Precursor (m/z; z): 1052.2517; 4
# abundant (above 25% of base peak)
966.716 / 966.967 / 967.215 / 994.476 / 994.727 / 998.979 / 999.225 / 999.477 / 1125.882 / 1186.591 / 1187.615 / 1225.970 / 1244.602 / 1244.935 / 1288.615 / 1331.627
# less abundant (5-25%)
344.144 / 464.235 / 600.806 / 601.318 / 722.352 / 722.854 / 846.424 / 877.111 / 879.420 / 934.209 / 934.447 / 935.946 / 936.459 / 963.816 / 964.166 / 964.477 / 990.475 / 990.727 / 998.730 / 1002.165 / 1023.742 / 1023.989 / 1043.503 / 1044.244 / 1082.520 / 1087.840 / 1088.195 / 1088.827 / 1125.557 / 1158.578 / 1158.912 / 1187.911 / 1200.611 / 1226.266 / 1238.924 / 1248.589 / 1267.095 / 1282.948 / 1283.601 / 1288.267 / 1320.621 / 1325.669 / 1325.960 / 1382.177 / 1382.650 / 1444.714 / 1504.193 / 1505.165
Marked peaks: 464.24: y4, 846.42: y8, 1200.61: y11 +PEK, 600.81: y11²⁺, 722.35: y13²⁺ +NE, 879.42: y16²⁺ +AQD, 935.95: y17²⁺ +I, 1186.59: y21²⁺, 1444.71: y25²⁺, 1244.60: y33³⁺, 1288.27: y34³⁺ +M, 998.73: y35⁴⁺ +E, 344.14: b3 +DVE, 722.85: y13²⁺ M+1, 998.98: y35⁴⁺ M+1, 999.23: y35⁴⁺ M+2, 999.48: y35⁴⁺ M+3, 1244.94: y33³⁺ M+1
Ranking:
  DVEMGN(+0.98)SVIEENEMKKPYQLIAQDNEPEKPVADSETK | 45%
  DVEMGNSVIEEN(+0.98)EMKKPYQLIAQDNEPEKPVADSETK | 35%
Too few site-determining ions to place the modification firmly.

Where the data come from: Species sampled: Mus musculus. Sample conditions: run type: fraction series; strain: C57BL/6; material: cerebellum; extract: synaptosome fraction; treatment: DSSO cross-linking; fraction: SCX fraction 18. Protease used: trypsin. Acquired on LTQ Orbitrap Elite with CID.